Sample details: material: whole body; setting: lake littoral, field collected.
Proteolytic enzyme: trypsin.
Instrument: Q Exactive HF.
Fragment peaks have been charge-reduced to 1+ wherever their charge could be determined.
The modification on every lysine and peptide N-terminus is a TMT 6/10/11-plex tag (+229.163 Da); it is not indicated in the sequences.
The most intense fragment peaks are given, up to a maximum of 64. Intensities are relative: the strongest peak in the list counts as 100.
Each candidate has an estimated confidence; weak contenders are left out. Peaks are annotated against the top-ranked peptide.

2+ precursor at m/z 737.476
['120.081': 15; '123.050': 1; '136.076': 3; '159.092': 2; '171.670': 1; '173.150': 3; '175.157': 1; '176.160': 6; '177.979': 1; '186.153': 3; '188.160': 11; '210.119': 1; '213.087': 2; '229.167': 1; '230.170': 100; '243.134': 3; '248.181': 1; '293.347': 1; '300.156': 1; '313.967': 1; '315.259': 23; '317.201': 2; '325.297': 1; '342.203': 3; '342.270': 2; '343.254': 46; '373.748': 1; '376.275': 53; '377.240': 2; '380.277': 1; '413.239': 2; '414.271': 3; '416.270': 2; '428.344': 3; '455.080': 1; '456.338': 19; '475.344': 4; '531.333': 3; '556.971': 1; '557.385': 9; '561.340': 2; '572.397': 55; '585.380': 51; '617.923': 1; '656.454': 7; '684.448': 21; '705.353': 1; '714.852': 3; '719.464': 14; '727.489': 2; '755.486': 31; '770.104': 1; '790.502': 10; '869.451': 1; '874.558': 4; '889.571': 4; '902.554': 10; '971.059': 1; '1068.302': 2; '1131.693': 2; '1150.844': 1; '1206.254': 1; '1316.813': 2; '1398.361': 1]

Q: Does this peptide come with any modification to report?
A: No, none to report.

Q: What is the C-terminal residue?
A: That is lysine (K).

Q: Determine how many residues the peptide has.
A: Residues: 9.

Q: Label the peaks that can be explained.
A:
ion	m/z
immonium F	120.081
cleaved tag	230.170
internal LE	243.134
internal EVA	300.156
a1	315.259
internal LEV	342.203
b1	343.254
y1	376.275
internal LEVA	413.239
a2	428.344
b2	456.338
y2	475.344
a3	557.385
y3	572.397
b3	585.380
a4	656.454
b4	684.448
y4	719.464
a5	727.489
b5	755.486
y5	790.502
a6	874.558
y6	889.571
b6	902.554
y8	1131.693

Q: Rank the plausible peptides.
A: {"LLEVAFPVK": "99%"}

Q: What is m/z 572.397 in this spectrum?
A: The peak at m/z 572.397 belongs to y3, i.e. the last 3 residues (PVK), charge 1+.

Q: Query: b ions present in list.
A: b1, b2, b3, b4, b5 and b6.

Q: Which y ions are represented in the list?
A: y1, y2, y3, y4, y5, y6 and y8.

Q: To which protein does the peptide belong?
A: glutamate dehydrogenase [NAD(P)(+)] (A0A289YHG5), residues 104 to 112.